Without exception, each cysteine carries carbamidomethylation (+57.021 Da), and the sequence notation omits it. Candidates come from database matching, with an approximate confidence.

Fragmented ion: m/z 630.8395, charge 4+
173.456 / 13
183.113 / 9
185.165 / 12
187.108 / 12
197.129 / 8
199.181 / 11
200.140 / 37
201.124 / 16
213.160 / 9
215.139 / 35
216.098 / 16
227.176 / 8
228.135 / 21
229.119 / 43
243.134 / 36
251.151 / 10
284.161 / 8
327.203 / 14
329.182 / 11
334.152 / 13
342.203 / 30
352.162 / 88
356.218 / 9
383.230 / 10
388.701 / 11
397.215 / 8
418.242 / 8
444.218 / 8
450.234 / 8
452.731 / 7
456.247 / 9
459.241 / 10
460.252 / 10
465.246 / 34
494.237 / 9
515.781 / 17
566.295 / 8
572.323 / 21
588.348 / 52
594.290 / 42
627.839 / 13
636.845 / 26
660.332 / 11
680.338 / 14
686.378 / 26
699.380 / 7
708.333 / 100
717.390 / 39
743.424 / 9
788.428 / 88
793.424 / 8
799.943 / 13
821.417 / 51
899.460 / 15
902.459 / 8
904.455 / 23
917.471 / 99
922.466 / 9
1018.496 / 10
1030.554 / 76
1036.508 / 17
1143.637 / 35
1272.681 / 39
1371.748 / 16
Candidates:
- DVHIENLTNLVELLEAEGLRDK (0.99)
Modified residues: none | Molecular formula: C109H182N30O38 | Precursor mass error: +2.3 ppm | Share of listed intensity explained: 93% | Bonds covered: 16 of 21 | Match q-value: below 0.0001 | Protein match: Lysine 5,6-aminomutase beta subunit (FN1862, Q8RHX8) | Taxon: Fusobacterium nucleatum | Neutral mass: 2519.329 Da
Labelled peaks: 185.17 LV-CO internal | 187.11 a2 | 197.13 LT-H2O internal | 199.18 LL-CO internal | 200.14 NL-CO internal | 201.12 VE-CO internal | 213.16 LV internal | 215.14 LT internal | 216.10 TN internal | 227.18 LL internal | 228.14 NL internal | 229.12 VE internal | 243.13 IE internal | 251.15 HI internal | 327.20 NLV internal | 329.18 NLT internal | 334.15 b3-H2O | 342.20 LVE internal | 352.16 b3 | 356.22 ELL internal | 418.24 y3 | 450.23 y8-H2O++ | 452.73 b8-H2O++ | 456.25 NLVE internal | 459.24 y8++ | 465.25 b4 | 494.24 HIEN internal | 515.78 y9++ | 566.30 b10-H2O++ | 572.32 y10++ | 588.35 y5 | 594.29 b5 | 627.84 y11-H2O++ | 636.85 y11++ | 680.34 a6 | 686.38 y12++ | 699.38 y6-H2O | 708.33 b6 | 717.39 y6 | 788.43 y7 | 793.42 a7 | 799.94 y14++ | 821.42 b7 | 899.46 y8-H2O | 904.46 b8-H2O | 917.47 y8 | 922.47 b8 | 1018.50 b9-H2O | 1030.55 y9 | 1036.51 b9 | 1143.64 y10 | 1272.68 y11 | 1371.75 y12

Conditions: The biological source of the sample is Fusobacterium nucleatum subsp. nucleatum ATCC 23726. Conditions of this sample: strain: ATCC 23726; material: cells; genome: NZ_CP028109.1. Proteins were proteolysed with trypsin. Instrument = Orbitrap Fusion; fragmentation = HCD.